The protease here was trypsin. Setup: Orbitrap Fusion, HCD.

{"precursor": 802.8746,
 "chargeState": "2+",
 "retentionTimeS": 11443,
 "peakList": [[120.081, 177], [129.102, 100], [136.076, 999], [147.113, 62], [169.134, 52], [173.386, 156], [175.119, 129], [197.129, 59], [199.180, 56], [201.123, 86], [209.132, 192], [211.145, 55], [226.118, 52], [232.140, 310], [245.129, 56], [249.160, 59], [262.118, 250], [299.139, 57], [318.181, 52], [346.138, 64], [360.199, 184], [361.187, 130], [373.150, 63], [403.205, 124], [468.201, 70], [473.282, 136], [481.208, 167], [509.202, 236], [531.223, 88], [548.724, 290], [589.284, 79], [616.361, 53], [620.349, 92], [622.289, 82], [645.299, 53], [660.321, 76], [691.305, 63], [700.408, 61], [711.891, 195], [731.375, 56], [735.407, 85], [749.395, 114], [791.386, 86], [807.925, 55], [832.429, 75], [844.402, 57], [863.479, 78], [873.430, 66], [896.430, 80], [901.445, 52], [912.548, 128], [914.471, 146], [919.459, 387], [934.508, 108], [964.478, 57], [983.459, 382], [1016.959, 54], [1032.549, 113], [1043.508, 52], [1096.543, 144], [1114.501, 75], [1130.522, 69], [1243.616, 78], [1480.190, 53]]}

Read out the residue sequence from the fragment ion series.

Taking the precursor at m/z 802.8746 with its charge of 2+, we get a neutral mass of 1603.735 Da.

y series, read from the C-terminus, beginning at water plus a proton (19.018):
y1 175.119: +156.101 = R
y2 232.140: +57.021 = G
y3 360.199: +128.059 = Q
y4 473.282: +113.083 = L/I
y5 620.349: +147.067 = F
y6 749.395: +129.046 = E
y7 896.430: +147.035 = M(+15.99)
y8 983.459: +87.029 = S
y9 1096.543: +113.084 = L/I
Taking the last y ion from MH+ leaves 508.20 = an unassigned stretch

b series read N-terminus first; origin at a proton (1.007):
b(n) 346.138: +345.131 = an unassigned stretch
b(n) 509.202: +163.064 = Y
b(n) 622.289: +113.087 = L/I

The steps fix <345.131>YLSM[Oxidation]EFLQGR, where a mass stands for residues that they leave open. Leu and Ile weigh the same, so both are written L.

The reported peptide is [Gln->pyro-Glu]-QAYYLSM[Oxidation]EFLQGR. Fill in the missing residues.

345.131: [Gln->pyro-Glu]-QAY, 345.132 by calculation
The peptide's calculated mass is 1603.734 Da.

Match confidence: very high, 99%
Explained peaks: 136.076 is immonium Y, 919.459 is y8-64, 983.459 is y8, 232.140 is y2, 509.202 is b4, 360.199 is y3, 120.081 is immonium F, 481.208 is a4, 1096.543 is y9, 473.282 is y4, 175.119 is y1, 749.395 is y6, 1032.549 is y9-64, 620.349 is y5, 201.123 is internal LS, 622.289 is b5, 896.430 is y7, 832.429 is y7-64, 346.138 is b3, 691.305 is b6-18, 731.375 is y6-18